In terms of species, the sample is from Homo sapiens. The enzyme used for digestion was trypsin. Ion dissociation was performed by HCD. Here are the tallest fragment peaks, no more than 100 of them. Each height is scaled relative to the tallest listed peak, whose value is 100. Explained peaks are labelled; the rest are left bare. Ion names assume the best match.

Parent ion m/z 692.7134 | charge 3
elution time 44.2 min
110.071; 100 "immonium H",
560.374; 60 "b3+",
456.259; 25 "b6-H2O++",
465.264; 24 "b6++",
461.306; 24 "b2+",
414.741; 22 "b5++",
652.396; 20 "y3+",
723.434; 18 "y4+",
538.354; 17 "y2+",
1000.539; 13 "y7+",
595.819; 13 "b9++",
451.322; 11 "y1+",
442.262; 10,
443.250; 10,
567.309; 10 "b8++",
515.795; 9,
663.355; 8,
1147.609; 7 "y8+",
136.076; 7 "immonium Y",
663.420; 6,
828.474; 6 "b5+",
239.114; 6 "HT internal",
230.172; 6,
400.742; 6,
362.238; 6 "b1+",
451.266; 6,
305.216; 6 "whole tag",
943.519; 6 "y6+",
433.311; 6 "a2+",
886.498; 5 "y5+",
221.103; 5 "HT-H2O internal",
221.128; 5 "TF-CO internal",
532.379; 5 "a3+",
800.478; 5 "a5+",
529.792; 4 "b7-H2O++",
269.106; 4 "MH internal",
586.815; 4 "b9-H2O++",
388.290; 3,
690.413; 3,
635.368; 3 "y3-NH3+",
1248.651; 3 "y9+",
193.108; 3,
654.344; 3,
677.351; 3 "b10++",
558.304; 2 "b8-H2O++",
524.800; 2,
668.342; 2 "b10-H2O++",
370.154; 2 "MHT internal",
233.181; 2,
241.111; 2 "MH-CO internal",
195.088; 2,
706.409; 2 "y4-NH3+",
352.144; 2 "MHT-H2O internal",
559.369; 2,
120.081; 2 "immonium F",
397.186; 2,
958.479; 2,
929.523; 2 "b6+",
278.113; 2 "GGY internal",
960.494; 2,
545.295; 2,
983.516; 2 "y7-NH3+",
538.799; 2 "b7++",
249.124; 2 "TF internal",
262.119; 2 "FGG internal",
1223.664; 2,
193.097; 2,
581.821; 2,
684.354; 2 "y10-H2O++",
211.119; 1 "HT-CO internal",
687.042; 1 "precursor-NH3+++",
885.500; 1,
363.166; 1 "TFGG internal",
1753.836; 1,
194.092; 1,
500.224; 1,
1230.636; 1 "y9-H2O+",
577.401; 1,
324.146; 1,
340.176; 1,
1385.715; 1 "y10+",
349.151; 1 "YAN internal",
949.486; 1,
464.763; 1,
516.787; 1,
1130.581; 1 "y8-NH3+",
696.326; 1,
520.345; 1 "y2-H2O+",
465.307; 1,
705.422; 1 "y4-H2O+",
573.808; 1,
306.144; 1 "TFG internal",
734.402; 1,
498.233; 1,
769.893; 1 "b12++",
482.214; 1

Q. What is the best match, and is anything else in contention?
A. [TMTpro]-GVVMHTFGGYANSK[TMTpro]
Conf.: 0.99
Not ruled out: nothing close

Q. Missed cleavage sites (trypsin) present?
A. There are none.